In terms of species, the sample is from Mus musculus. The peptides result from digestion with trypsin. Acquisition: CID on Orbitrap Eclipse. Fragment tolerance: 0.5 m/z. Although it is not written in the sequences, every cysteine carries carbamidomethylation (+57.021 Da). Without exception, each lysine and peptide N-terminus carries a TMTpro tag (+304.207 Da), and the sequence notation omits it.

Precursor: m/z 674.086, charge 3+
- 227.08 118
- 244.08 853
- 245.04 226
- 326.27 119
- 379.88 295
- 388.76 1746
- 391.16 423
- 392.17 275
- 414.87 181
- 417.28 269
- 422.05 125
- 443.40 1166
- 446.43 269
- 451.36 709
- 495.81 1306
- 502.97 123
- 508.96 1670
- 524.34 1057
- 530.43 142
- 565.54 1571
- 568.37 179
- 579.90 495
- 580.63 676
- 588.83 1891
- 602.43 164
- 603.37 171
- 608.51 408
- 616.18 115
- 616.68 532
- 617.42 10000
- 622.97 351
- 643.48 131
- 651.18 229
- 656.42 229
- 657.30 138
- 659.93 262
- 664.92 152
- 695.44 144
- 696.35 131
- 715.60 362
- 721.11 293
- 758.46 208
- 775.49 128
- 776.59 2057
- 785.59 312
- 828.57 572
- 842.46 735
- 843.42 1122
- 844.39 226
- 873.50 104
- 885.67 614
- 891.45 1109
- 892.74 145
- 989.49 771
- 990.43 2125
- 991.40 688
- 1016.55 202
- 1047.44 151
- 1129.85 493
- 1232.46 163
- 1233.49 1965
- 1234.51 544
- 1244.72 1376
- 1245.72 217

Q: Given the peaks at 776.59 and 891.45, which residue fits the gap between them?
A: It works out to 114.86, which fits aspartate (D) (residue mass 115.03).

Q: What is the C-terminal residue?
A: The residue is lysine (K).

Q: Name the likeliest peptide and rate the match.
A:
#1 LAILLGMLDPVEK (confident, 99%)

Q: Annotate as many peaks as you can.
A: 451.36 (y1), 776.59 (y4), 388.76 (y4++), 891.45 (y5), 446.43 (y5++), 715.60 (b4), 828.57 (b5), 885.67 (b6), 443.40 (b6++), 1016.55 (b7), 508.96 (b7++), 1129.85 (b8), 565.54 (b8++), 1244.72 (b9), 622.97 (b9++), 721.11 (b11++), 785.59 (b12++), 758.46 (y4-H2O), 1245.72 (b9 isotope)

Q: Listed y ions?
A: y1, y4 and y5.